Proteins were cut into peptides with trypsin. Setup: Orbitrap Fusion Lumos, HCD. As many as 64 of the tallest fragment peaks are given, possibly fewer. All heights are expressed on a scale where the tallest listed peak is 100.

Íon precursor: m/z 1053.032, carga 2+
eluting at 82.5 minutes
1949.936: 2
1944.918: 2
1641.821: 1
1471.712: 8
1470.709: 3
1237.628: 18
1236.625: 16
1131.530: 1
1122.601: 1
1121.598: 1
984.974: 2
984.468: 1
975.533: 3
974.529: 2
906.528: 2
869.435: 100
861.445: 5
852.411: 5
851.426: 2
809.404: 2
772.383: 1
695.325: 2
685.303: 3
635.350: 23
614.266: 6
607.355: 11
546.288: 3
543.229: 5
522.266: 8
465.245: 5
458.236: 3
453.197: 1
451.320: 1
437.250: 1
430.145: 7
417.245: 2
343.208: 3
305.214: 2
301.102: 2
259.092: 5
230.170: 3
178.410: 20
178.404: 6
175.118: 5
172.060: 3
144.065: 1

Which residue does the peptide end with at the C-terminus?
Arginine (R)

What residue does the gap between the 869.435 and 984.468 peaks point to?
Subtraction gives 115.033, which matches the residue mass of aspartate (D) (115.027).

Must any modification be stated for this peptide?
Yes, it is modified: a TMTpro tag on the N-terminus and carbamidomethylation on C1.

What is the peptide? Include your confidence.
(tmtpro)-C(cam)GLPEIFDPPEELER
Confidence: secure

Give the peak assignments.
y1 175.118 | y3 417.245 | y4 546.288 | y6 772.383 | y7 869.435 | y8 984.468 | y9 1131.530 | y12 1470.709 | b1 465.245 | b2 522.266 | b3 635.350 | b5 861.445 | b6 974.529 | b7 1121.598 | b8 1236.625 | y7-H2O 851.426 | y7-NH3 852.411 | a1 437.250 | a3 607.355 | int EE 259.092 | int PPEE 453.197 | int PPEELE 695.325 | tag ion 305.214 | b6 13C 975.533 | b7 13C 1122.601 | b8 13C 1237.628